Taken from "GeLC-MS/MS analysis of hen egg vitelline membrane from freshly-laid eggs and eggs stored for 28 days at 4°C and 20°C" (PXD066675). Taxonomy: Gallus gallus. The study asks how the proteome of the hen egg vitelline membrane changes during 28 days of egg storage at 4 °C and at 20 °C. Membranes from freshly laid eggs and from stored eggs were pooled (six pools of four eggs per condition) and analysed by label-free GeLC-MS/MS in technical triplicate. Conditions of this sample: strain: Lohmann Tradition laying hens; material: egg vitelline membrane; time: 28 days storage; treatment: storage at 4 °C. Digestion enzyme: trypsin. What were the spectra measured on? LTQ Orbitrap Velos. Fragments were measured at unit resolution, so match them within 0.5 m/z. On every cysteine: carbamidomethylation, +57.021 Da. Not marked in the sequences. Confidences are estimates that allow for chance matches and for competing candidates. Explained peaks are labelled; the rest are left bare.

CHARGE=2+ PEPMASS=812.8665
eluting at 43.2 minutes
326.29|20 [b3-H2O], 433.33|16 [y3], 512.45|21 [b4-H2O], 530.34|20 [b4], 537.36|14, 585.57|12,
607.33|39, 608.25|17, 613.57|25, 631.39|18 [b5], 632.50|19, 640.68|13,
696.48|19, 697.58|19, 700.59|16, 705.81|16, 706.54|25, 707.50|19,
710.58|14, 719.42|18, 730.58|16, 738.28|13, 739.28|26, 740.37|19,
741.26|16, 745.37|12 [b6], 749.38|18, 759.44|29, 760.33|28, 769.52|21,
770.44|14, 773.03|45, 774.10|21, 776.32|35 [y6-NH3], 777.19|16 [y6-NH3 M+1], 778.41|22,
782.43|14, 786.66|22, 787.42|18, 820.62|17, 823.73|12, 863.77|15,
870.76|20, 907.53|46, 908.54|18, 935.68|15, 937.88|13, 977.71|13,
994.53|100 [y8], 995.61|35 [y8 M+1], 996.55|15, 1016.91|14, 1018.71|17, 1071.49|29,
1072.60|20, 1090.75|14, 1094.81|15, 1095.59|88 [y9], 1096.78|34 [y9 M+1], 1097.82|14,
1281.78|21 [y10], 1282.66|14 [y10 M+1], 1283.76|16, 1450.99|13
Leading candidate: LTEWTNSNVM[Oxidation]EER
Estimated probability: 0.99
Other candidates: none close
Chemical formula: C67H105N19O26S; Matched intensity: 32%; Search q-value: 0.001; From protein: OVA (OVA, A0A2H4Y849); Protein positions: 265-277; Species: Gallus gallus; Measured neutral mass: 1623.718 Da